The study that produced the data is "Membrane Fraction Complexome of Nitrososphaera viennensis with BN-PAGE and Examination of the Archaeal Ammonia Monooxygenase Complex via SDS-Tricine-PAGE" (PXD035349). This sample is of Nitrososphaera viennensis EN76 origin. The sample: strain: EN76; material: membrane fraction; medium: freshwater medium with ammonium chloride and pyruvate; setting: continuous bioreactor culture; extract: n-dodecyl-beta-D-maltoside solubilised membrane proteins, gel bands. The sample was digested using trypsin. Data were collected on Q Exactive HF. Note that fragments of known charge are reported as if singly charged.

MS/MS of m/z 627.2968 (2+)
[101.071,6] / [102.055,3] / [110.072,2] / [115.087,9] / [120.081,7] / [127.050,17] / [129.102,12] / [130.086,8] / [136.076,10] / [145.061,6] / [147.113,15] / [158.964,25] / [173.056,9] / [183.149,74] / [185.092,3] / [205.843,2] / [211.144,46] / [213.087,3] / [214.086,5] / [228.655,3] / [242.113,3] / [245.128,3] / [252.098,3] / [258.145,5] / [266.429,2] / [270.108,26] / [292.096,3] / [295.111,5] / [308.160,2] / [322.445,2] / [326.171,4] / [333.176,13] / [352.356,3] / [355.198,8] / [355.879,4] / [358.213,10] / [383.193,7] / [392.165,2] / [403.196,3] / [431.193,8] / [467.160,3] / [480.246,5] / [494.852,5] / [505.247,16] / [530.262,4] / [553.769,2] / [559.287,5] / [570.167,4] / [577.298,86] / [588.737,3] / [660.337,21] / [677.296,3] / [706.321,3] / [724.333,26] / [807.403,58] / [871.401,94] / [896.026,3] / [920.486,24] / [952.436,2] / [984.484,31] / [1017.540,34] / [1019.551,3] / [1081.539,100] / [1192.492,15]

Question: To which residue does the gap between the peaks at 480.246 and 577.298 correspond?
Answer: Taking the difference yields 97.052, in agreement with proline (P), residue mass 97.053.

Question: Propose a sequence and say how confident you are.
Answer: GDPLFM[Oxidation]PFGEK
Confidence: 99%

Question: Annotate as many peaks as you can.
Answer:
147.113 y1
333.176 y3
480.246 y4
577.298 y5
724.333 y6
871.401 y7
984.484 y8
1081.539 y9
173.056 b2
270.108 b3
383.193 b4
530.262 b5
677.296 b6
129.102 y1-H2O
130.086 y1-NH3
258.145 y2-H2O
559.287 y5-H2O
660.337 y6-CH4SO
706.321 y6-H2O
807.403 y7-CH4SO
920.486 y8-CH4SO
1017.540 y9-CH4SO
252.098 b3-H2O
145.061 a2
242.113 a3
355.198 a4
183.149 int. PL-CO
185.092 int. DP-CO
211.144 int. PL
213.087 int. DP
245.128 int. PF
295.111 int. FM[Oxidation]
326.171 int. DPL
358.213 int. PLF
392.165 int. FM[Oxidation]P
431.193 int. PFGE
505.247 int. PLFM[Oxidation]
102.055 imm E
120.081 imm F

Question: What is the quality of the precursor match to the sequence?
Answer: By calculation the m/z is 627.2972, which means an error of -0.6 ppm.

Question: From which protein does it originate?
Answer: Putative Fe-S oxidoreductase (NVIE_029130, A0A060HPY4), residues 217 to 227.

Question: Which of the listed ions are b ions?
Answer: b2, b3, b4, b5 and b6.